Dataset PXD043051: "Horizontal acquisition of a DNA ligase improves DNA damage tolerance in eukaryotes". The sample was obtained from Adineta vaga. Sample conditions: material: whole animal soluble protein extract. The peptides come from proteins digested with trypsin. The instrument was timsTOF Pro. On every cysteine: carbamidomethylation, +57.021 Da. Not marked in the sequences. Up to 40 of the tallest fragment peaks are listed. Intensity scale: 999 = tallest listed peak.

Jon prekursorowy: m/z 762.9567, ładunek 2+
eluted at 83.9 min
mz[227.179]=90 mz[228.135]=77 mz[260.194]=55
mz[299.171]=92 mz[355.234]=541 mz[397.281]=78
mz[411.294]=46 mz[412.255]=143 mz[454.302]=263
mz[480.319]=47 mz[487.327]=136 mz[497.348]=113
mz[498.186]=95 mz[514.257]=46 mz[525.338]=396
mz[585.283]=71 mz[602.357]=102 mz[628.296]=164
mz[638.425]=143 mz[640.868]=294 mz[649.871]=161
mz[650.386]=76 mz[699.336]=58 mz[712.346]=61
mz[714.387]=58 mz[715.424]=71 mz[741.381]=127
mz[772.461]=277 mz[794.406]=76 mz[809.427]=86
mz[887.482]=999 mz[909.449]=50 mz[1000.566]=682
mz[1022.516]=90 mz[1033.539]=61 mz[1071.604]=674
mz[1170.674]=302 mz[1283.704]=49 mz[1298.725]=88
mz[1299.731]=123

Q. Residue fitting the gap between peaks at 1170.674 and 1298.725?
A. It works out to 128.051, which fits glutamine (Q) (residue mass 128.059).

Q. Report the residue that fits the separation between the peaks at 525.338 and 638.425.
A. The difference is 113.087, which corresponds to leucine or isoleucine (L/I), residue mass 113.084.

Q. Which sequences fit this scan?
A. IIQVALN[Deamidated]GLDNILK (high)

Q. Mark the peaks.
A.
227.179	b2+
228.135	int. QV
260.194	y2+
299.171	int. QVA
355.234	b3+
412.255	int. IQVA
454.302	b4+
487.327	y4+
497.348	a5+
525.338	b5+
602.357	y5+
638.425	b6+
640.868	y12-H2O++
649.871	y12++
715.424	y6+
772.461	y7+
887.482	y8+
1000.566	y9+
1071.604	y10+
1170.674	y11+
1298.725	y12+
1299.731	y12+ 13C

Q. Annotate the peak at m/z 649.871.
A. The signal at m/z 649.871 corresponds to y12++, namely the last 12 residues (QVALNGLDNILK), charge 2+.